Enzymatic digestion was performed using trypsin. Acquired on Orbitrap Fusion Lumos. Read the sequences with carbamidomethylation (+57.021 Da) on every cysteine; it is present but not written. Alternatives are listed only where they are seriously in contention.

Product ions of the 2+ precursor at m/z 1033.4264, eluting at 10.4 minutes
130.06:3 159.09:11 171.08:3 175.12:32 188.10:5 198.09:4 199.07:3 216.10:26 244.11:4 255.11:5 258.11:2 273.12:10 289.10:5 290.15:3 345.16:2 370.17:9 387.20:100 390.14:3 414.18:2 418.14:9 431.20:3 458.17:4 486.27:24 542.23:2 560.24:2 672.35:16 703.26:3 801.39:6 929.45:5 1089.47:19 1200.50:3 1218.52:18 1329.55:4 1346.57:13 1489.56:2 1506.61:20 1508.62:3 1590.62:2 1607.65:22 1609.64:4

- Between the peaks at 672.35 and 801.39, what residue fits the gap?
  Spacing 129.04 -> glutamate (E), residue mass 129.04.

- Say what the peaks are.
  y1 +R	175.12
y2 +D	290.15
y3 +P	387.20
y4 +V	486.27
y5 +W	672.35
y6 +E	801.39
y7 +Q	929.45
y8 +C	1089.47
y9 +E	1218.52
y10 +Q	1346.57
y11 +C	1506.61
y12 +T	1607.65
b2 +NT	216.10
b3 +G	273.12
b5 +WT	560.24
y3-NH3	370.17
y9-H2O	1200.50
y10-NH3	1329.55
y12-NH3	1590.62
b2-H2O	198.09
b2-NH3	199.07
b3-H2O	255.11
a2	188.10
int. GW	244.11
int. QE	258.11
int. CQ	289.10
int. TGW	345.16
int. TCQ	390.14
int. CQE	418.14
Imm-W	159.09

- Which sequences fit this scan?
  NTGWTCQECQEWVPDR, 99%

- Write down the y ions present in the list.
  y1, y2, y3, y4, y5, y6, y7, y8, y9, y10, y11 and y12.

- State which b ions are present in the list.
  b2, b3 and b5.

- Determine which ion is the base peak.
  The ion at m/z 387.20 is y3, corresponding to the last 3 residues (PDR), charge 1+.

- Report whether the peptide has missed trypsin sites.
  No site was missed.